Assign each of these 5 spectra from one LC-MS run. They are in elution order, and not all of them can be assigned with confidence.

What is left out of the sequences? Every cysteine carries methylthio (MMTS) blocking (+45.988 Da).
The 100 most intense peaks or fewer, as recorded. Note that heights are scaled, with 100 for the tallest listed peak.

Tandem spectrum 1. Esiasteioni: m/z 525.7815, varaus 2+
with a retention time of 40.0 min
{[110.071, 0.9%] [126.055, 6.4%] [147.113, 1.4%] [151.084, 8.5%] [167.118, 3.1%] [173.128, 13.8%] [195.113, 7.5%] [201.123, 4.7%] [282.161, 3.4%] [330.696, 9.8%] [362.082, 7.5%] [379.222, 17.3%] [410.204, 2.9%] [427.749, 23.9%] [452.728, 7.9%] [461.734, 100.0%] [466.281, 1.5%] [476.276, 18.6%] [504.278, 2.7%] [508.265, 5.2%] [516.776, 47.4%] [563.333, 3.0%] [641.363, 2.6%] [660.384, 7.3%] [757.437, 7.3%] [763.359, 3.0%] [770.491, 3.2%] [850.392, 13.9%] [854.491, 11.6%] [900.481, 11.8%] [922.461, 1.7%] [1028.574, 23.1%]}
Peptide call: not identified

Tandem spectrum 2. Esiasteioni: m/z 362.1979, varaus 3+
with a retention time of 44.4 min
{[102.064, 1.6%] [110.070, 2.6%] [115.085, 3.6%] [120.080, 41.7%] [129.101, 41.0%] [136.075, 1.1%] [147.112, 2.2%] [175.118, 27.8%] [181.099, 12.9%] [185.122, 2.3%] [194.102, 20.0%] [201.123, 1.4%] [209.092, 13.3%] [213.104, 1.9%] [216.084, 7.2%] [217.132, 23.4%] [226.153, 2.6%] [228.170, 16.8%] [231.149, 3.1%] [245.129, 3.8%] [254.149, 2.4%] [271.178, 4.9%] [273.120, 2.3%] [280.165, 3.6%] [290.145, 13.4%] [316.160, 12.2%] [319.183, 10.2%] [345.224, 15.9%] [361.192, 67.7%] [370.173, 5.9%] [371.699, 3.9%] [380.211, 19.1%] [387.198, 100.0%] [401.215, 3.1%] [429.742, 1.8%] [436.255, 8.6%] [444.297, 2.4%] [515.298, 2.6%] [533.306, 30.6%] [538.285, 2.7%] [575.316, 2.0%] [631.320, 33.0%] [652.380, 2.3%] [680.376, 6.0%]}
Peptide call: EPVKPFPDR
ID confidence: 95%
Monoisotopic mass: 1083.5713 Da
Backbone bonds with an ion: 7 of 8
Organism: Heligmosomoides polygyrus
Matched peaks:
ion	m/z
F immonium	120.080
y_1	175.118
y_3 2+	194.102
b_2-H2O	209.092
PF-CO internal	217.132
KP internal	226.153
VK internal	228.170
PF internal	245.129
y_2-NH3	273.120
y_2	290.145
y_5 2+	316.160
y_8 3+	319.183
y_3-NH3	370.173
y_6-NH3 2+	371.699
y_6 2+	380.211
y_3	387.198
y_7 2+	429.742
b_4-H2O	436.255
b_5-H2O	533.306
y_5	631.320
b_6-H2O	680.376

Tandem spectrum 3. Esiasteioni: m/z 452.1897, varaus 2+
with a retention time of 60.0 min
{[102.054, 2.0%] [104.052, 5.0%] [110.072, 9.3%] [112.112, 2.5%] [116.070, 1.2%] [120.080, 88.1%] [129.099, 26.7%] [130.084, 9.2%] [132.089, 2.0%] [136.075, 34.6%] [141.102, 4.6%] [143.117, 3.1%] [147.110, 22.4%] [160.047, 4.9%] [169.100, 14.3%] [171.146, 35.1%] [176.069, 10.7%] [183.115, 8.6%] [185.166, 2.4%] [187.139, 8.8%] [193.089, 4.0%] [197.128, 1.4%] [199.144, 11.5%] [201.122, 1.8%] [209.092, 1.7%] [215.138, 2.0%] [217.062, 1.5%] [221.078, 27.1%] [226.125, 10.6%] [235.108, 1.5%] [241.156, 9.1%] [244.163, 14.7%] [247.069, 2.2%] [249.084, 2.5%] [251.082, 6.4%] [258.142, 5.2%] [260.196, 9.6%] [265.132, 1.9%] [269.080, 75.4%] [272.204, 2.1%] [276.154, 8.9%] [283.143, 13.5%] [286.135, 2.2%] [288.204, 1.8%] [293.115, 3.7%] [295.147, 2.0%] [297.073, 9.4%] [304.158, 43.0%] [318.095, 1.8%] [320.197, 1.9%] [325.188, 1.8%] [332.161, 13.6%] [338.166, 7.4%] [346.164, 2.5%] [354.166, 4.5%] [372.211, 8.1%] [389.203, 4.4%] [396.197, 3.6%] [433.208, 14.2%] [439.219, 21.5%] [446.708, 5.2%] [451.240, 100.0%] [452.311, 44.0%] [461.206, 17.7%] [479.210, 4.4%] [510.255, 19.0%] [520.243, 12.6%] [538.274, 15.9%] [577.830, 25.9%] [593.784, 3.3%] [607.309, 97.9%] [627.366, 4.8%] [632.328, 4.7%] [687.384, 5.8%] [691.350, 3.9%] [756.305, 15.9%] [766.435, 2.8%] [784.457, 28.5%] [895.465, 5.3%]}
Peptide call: FCPAYEK
ID confidence: 95%
Monoisotopic mass: 902.3666 Da
Backbone bonds with an ion: 6 of 6
Organism: Heligmosomoides polygyrus
Matched peaks:
ion	m/z
E immonium	102.054
F immonium	120.080
y_1-NH3	130.084
Y immonium	136.075
y_1	147.110
AY internal	235.108
y_2-H2O	258.142
a_2	269.080
y_2	276.154
YE internal	293.115
b_2	297.073
y_5 2+	304.158
CPA internal	318.095
PAY internal	332.161
y_3	439.219
PAYE internal	461.206
y_4	510.255
y_5	607.309
y_6	756.305

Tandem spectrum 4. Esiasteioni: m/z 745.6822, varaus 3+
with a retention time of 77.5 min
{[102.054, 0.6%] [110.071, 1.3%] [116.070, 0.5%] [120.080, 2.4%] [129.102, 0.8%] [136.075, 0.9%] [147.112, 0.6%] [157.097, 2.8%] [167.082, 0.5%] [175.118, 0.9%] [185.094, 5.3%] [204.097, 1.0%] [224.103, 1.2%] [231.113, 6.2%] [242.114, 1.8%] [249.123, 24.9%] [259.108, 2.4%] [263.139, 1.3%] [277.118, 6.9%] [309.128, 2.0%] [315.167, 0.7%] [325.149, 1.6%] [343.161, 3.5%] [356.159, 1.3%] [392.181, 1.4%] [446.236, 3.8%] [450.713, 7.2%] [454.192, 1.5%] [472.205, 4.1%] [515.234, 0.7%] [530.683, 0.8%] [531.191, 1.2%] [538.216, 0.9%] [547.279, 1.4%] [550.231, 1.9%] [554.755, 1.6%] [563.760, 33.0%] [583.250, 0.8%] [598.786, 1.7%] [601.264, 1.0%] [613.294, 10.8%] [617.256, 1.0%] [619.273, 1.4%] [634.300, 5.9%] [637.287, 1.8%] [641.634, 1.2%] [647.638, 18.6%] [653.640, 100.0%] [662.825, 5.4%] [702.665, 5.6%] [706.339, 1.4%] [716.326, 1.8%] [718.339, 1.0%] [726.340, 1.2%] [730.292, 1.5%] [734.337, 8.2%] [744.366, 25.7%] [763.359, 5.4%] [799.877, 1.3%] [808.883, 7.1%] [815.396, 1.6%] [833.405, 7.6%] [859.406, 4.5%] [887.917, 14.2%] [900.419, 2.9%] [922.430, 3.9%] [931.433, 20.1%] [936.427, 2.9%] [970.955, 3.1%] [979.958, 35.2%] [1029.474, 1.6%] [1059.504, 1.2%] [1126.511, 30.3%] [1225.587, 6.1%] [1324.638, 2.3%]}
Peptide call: unidentified

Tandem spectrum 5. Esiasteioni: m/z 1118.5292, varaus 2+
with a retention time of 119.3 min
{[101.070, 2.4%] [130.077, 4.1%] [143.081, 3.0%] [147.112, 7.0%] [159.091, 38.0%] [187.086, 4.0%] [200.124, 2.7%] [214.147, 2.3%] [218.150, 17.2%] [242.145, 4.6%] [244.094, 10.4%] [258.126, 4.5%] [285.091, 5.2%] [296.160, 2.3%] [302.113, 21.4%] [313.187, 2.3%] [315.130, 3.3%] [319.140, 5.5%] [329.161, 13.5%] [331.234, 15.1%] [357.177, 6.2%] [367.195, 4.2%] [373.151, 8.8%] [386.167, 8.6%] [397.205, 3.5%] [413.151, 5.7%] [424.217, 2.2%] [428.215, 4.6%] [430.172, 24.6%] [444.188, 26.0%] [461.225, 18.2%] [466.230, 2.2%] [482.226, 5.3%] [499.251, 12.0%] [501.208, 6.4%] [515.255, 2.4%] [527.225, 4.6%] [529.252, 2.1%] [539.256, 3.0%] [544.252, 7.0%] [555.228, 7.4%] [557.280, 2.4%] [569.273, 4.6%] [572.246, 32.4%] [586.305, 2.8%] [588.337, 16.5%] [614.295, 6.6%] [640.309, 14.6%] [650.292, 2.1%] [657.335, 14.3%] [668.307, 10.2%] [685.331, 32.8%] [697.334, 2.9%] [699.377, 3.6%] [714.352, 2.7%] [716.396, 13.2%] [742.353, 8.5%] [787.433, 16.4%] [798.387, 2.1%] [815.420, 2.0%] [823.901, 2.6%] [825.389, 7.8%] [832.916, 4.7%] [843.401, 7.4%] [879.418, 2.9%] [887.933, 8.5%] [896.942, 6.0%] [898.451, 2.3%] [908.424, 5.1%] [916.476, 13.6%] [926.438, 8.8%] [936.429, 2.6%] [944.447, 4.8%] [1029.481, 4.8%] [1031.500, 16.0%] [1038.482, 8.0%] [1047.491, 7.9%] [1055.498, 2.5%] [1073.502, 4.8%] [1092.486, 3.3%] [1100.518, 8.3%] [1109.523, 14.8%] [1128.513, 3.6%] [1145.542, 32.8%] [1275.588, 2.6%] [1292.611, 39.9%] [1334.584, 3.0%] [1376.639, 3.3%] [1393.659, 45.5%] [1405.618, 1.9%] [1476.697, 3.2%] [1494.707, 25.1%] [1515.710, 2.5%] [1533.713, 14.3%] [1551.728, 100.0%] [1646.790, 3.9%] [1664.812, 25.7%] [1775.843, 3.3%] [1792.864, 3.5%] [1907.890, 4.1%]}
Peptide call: no peptide assigned

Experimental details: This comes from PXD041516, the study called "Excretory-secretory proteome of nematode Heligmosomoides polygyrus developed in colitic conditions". The sample was sourced from Heligmosomoides polygyrus bakeri. The study compares the excretory-secretory proteins of Heligmosomoides polygyrus bakeri fourth-stage larvae, males and females, that developed in mice with dextran sulphate sodium-induced colitis or in untreated control mice. Larvae were collected six days after infection, cultured by sex, and their secreted proteins identified by LC-MS/MS. Experimental condition: material: excretory-secretory products; time: L4 stage (6 days post infection). Cleaved with trypsin. For these measurements the instrument was LTQ Orbitrap Elite.